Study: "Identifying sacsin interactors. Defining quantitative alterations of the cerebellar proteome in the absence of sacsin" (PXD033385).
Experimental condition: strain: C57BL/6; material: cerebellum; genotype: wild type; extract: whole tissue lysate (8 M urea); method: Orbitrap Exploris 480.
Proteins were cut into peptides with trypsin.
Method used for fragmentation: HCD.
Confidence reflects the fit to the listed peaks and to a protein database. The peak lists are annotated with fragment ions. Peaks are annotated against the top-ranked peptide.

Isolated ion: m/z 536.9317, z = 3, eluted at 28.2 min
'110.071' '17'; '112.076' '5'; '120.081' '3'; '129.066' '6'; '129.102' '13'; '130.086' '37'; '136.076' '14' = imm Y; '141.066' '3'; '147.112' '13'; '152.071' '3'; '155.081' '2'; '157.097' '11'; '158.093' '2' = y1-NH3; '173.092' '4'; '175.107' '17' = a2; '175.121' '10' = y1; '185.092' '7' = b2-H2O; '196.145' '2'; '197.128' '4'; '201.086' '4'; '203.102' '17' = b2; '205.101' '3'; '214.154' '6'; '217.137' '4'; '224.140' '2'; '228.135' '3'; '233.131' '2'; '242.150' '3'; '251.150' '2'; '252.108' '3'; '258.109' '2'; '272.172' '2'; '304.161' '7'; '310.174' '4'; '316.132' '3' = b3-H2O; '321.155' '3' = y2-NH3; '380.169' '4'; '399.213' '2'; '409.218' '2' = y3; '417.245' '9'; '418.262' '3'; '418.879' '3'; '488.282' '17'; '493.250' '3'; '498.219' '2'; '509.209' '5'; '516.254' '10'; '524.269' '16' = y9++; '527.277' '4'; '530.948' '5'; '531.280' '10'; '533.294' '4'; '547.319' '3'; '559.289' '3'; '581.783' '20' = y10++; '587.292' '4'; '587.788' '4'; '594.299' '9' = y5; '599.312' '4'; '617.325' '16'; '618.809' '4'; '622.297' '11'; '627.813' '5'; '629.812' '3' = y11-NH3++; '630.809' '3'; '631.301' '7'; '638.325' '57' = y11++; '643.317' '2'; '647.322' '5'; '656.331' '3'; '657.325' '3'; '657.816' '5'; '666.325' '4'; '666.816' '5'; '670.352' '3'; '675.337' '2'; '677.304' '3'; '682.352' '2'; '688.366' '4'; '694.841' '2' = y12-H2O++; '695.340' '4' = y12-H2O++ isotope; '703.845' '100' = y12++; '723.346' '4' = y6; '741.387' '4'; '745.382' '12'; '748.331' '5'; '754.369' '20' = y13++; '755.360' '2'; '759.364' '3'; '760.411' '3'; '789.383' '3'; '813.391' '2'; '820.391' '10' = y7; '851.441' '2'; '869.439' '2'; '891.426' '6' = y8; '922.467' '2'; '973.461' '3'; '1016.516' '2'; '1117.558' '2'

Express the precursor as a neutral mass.
The m/z less the proton mass (1.00728), all multiplied by 3, is 1607.773 Da.

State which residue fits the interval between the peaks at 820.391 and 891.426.
A gap of 71.035 fits alanine (A), residue mass 71.037.

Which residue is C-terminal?
R = arginine.

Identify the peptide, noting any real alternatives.
TTMLDRAPEGQAYR, 99%
Further peaks fit a co-eluting peptide: QLIHTFQAHDSAIK [z=3] - 147.11 [y1], 242.15 [b2], 533.29 [y5], 670.35 [y6], 741.39 [y7], 1016.52 [y9], 1117.56 [y10]